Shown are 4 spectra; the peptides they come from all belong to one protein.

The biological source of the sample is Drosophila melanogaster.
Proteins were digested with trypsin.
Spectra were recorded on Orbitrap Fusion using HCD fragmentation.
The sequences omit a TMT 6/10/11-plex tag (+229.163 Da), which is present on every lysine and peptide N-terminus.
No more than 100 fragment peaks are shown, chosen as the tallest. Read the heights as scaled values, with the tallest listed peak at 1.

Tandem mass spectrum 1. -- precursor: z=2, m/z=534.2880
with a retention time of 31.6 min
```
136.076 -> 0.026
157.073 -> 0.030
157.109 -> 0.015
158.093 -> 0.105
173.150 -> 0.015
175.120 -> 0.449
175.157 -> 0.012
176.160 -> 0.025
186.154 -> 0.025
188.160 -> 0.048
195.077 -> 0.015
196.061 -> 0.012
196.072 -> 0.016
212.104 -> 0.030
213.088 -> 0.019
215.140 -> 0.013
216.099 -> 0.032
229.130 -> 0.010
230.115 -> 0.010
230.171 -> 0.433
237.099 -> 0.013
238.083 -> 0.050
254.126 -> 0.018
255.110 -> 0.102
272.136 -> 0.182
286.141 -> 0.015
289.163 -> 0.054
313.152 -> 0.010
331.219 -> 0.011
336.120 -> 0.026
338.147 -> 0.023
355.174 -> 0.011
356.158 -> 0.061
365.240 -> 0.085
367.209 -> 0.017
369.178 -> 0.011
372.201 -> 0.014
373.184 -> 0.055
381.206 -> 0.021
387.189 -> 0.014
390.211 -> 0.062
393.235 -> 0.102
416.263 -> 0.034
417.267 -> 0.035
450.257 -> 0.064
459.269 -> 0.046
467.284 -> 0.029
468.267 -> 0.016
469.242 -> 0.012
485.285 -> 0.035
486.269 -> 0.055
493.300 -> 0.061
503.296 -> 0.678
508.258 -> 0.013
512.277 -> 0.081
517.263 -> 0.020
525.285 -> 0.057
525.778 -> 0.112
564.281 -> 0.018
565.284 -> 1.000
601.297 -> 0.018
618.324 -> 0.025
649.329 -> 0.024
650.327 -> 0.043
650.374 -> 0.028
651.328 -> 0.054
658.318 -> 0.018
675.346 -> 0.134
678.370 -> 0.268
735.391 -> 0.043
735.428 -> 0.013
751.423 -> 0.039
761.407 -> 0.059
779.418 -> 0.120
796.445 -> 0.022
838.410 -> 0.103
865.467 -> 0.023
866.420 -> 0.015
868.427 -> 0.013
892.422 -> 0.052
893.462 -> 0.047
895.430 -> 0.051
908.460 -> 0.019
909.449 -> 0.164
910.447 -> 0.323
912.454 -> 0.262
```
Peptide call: YGDLTNR
Conf.: secure
Also possible: none in contention
Fragment annotation: 565.284: b3, 503.296: y4, 175.120: y1, 230.171: tag ion, 678.370: b4, 272.136: y2-NH3, 675.346: y6, 779.418: b5, 525.778: precursor-NH3++, 158.093: y1-NH3, 393.235: b1, 365.240: a1, 450.257: b2, 390.211: y3, 761.407: b5-H2O, 525.285: precursor-H2O++, 373.184: y3-NH3, 486.269: y4-NH3, 289.163: y2, 893.462: b6, 751.423: a5, 485.285: y4-H2O, 216.099: internal-TN, 650.374: a4, 136.076: Y immonium, 618.324: y5, 865.467: a6, 601.297: y5-NH3, 658.318: y6-NH3, 157.109: y1-H2O, 286.141: internal-GDL, 387.189: internal-GDLT, 372.201: y3-H2O, 215.140: internal-LT

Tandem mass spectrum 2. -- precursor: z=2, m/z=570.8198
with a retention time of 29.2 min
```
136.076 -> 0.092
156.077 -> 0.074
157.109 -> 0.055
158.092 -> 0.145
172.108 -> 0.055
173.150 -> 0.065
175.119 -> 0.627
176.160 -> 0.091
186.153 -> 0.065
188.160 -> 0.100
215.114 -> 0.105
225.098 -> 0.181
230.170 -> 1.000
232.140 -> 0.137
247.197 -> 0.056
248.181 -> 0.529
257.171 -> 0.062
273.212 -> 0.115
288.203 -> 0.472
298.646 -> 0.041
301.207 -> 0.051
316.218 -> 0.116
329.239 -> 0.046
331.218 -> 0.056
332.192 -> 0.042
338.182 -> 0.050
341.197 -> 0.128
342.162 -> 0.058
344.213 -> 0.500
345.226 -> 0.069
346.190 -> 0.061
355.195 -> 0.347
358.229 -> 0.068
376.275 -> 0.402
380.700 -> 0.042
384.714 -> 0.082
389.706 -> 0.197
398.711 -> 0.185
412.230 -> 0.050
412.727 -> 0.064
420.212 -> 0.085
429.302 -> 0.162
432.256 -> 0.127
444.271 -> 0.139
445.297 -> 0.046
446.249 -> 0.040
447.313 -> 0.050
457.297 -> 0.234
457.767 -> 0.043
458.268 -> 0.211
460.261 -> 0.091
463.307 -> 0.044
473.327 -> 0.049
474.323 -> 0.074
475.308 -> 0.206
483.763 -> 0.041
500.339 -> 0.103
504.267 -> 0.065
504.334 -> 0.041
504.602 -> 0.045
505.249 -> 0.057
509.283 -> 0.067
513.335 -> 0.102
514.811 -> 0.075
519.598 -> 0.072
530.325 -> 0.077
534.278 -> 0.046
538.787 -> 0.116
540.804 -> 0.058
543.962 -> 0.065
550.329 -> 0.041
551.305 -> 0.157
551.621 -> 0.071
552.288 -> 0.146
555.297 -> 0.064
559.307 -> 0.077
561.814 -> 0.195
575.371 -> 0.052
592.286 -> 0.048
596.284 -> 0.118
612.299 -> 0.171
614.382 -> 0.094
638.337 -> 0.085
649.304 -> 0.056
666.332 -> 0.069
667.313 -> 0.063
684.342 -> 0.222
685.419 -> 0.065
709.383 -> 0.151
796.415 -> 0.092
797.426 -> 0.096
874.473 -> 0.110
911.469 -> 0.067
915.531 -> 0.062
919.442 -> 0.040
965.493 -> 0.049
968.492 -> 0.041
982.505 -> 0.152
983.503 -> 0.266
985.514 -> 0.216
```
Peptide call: NLDHSLGR
Conf.: secure
Also possible: none in contention
Fragment annotation: 230.170: tag ion, 175.119: y1, 344.213: b1, 355.195: b4++, 457.297: b2, 684.342: y6, 389.706: b5-H2O++, 561.814: precursor-H2O++, 398.711: b5++, 429.302: a2, 551.305: y5-H2O, 709.383: b4, 552.288: y5-NH3, 158.092: y1-NH3, 232.140: y2, 432.256: y4, 316.218: a1, 215.114: y2-NH3, 797.426: y7, 796.415: b5, 345.226: y3, 666.332: y6-H2O, 555.297: b3-NH3, 667.313: y6-NH3, 346.190: b4-H2O++, 157.109: y1-H2O, 338.182: internal-HSL, 483.763: b7++, 446.249: b6-H2O++

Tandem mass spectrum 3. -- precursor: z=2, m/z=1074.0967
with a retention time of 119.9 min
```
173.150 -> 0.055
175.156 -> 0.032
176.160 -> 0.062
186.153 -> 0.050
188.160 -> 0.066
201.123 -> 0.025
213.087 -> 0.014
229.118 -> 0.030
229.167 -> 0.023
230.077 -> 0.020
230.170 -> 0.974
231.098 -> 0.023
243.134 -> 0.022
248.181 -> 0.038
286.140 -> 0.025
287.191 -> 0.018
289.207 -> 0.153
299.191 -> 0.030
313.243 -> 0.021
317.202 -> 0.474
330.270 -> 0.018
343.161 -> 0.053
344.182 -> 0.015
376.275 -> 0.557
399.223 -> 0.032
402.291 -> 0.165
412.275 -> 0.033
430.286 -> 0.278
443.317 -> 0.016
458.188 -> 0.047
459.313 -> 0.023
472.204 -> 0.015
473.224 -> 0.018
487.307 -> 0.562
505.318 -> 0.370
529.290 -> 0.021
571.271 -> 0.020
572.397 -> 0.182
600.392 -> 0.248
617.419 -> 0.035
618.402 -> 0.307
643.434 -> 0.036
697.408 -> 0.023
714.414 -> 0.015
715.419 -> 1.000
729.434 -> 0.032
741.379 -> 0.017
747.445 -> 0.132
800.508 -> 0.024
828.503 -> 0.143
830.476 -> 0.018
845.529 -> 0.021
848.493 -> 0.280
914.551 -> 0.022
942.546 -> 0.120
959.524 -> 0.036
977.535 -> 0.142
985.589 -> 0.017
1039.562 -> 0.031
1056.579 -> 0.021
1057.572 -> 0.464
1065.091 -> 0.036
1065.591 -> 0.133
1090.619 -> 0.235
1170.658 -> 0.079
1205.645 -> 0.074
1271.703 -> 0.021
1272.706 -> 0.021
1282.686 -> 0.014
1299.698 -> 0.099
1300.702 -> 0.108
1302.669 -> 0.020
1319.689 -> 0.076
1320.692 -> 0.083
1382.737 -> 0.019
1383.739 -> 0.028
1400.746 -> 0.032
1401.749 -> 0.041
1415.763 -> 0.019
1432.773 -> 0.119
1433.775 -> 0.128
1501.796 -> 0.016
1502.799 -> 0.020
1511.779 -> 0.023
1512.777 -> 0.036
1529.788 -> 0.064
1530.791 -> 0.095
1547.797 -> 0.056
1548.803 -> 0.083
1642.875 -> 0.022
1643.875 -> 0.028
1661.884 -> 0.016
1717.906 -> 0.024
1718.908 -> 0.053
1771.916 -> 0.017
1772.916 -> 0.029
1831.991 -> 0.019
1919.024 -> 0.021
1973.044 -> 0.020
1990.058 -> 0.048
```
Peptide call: SLGIDLNDLETEIEK
Conf.: secure
Also possible: none in contention
Fragment annotation: 715.419: b5, 230.170: tag ion, 487.307: b3, 376.275: y1, 317.202: b1, 1057.572: b8, 505.318: y2, 618.402: y3, 848.493: y5, 430.286: b2, 600.392: b4, 1090.619: y7, 572.397: a4, 402.291: a2, 289.207: a1, 828.503: b6, 977.535: y6, 1065.591: precursor-NH3++, 747.445: y4, 1433.775: y10 iso1, 942.546: b7, 1432.773: y10, 1300.702: b10 iso1, 1299.698: b10, 1530.791: b12 iso1, 1548.803: y11 iso1, 1320.692: y9 iso1, 1170.658: b9, 1319.689: y9, 1205.645: y8, 1529.788: b12, 1547.797: y11, 343.161: internal-DLN, 458.188: internal-DLND, 1401.749: b11 iso1, 1065.091: precursor-H2O++, 959.524: y6-H2O, 1512.777: b12-H2O iso1, 412.275: b2-H2O, 729.434: y4-H2O, 1400.746: b11, 399.223: internal-LGID, 1039.562: b8-H2O, 229.118: internal-ID, 1772.916: b14 iso1, 1383.739: b11-H2O iso1, 1643.875: b13 iso1, 201.123: internal-ID-CO, 286.140: internal-GID, 800.508: a6, 1717.906: y13, 1511.779: b12-H2O, 697.408: b5-H2O, 459.313: a3, 231.098: internal-ET, 243.134: internal-LE, 1642.875: b13, 914.551: a7, 1272.706: a10 iso1, 1271.703: a10, 1302.669: y9-NH3, 230.077: internal-ND, 1502.799: a12 iso1, 1382.737: b11-H2O, 473.224: internal-LETE, 830.476: y5-H2O, 1771.916: b14, 1501.796: a12, 472.204: internal-NDLE, 344.182: internal-LET, 213.087: internal-ET-H2O

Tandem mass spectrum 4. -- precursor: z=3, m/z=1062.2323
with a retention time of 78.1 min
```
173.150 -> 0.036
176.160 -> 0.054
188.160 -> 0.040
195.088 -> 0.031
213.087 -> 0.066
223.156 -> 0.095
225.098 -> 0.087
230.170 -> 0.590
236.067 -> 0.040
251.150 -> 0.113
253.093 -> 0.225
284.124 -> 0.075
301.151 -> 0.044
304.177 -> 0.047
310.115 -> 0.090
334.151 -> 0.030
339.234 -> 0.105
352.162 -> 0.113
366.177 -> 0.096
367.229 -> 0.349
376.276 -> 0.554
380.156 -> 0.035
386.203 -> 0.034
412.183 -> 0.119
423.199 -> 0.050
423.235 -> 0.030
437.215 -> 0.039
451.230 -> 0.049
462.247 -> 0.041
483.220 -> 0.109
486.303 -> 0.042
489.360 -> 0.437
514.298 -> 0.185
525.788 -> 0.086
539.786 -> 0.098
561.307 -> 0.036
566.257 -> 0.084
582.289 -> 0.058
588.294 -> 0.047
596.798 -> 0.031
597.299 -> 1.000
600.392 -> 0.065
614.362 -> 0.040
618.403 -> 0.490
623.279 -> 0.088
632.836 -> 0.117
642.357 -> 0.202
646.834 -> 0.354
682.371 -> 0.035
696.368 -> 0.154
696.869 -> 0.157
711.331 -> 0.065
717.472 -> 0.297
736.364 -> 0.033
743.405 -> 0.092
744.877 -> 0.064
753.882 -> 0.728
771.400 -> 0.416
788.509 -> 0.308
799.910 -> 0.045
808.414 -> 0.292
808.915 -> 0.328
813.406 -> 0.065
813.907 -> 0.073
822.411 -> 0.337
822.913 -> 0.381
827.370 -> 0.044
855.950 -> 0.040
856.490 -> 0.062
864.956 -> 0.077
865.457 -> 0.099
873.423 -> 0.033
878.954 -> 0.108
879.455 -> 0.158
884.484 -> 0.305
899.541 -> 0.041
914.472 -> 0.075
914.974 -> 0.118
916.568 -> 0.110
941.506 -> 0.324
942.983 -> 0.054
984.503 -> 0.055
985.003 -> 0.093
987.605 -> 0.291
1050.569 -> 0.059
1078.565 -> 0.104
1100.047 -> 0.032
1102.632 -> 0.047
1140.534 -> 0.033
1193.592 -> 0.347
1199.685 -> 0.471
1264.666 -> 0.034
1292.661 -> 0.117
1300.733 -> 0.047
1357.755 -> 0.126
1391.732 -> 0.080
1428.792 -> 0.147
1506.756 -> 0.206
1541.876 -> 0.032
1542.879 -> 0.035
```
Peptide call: HFQELGHDVVDHLAGTPDAQAVEIK
Conf.: secure
Also possible: none in contention
Fragment annotation: 597.299: b8++, 753.882: b11++, 230.170: tag ion, 376.276: y1, 618.403: y3, 1199.685: y9, 489.360: y2, 771.400: b4, 822.913: b12++ iso1, 646.834: b9++, 367.229: b1, 1193.592: b8, 822.411: b12++, 941.506: b6, 788.509: y5, 884.484: b5, 717.472: y4, 987.605: y7, 253.093: internal-HD, 1506.756: b11, 642.357: b3, 514.298: b2, 879.455: b13++ iso1, 696.869: b10++ iso1, 696.368: b10++, 1428.792: y12, 1357.755: y11, 412.183: internal-PDAQ, 914.974: b14++ iso1, 1292.661: b9, 251.150: internal-HL, 352.162: internal-HDV, 916.568: y6, 483.220: internal-PDAQA, 878.954: b13++, 339.234: a1, 1078.565: b7, 539.786: b7++, 366.177: internal-DHL, 223.156: internal-HL-CO, 985.003: b16-H2O++ iso1, 743.405: a4, 310.115: internal-GHD, 225.098: internal-HD-CO, 1391.732: b10, 914.472: b14++, 284.124: internal-PDA, 813.907: b12-H2O++ iso1, 213.087: internal-PD, 600.392: y3-H2O, 813.406: b12-H2O++, 744.877: b11-H2O++, 856.490: a5, 1050.569: a7, 582.289: internal-PDAQAV, 984.503: b16-H2O++, 942.983: b15++, 423.199: internal-LGHD, 451.230: internal-HDVV, 1300.733: y10, 588.294: b8-H2O++, 1102.632: y8, 486.303: a2, 462.247: b6-H2O++, 899.541: y6-NH3, 614.362: a3, 437.215: internal-ELGH, 1542.879: y13 iso1, 1264.666: a9, 386.203: b4++, 1541.876: y13, 195.088: internal-GH

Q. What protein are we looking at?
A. Short stop, isoform H (shot, A1Z9J3).